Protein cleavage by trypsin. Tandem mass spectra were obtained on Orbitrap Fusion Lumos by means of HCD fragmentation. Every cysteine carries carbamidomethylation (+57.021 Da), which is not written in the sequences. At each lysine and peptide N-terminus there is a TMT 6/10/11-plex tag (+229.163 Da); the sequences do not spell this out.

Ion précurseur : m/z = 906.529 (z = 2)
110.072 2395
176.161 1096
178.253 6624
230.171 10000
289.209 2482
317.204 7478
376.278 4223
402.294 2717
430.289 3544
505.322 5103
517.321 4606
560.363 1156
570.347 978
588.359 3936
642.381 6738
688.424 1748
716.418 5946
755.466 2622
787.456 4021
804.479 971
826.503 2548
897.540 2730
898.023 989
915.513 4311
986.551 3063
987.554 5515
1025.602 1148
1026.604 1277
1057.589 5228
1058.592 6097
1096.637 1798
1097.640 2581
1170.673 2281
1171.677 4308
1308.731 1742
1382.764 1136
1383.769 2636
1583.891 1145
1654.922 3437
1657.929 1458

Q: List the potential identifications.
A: SISAQAQAALHEK (confidence 99%)

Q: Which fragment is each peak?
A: 230.171 whole tag, 317.204 b1, 642.381 y3, 1058.592 b9 M+1, 716.418 b5, 1057.589 b9, 505.322 y2, 517.321 b3, 915.513 b7, 376.278 y1, 787.456 b6, 588.359 b4, 430.289 b2, 986.551 b8, 897.540 y6, 402.294 a2, 755.466 y4, 826.503 y5, 289.209 a1, 110.072 Imm-H, 1170.673 b10, 1096.637 y8, 688.424 a5, 1026.604 y7 M+1, 560.363 a4, 1025.602 y7, 1382.764 y11, 898.023 parent-NH3++, 570.347 b4-H2O

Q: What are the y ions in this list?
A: y1, y2, y3, y4, y5, y6, y7, y8 and y11.

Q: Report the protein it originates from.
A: Binding-protein-dependent transport systems inner membrane component (Dhaf_3020, B8FZY2), residues 40 to 52.

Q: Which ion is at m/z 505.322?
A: The peak at m/z 505.322 is y2: the last 2 residues (EK), charge 1+.

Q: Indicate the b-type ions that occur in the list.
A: b1, b2, b3, b4, b5, b6, b7, b8, b9 and b10.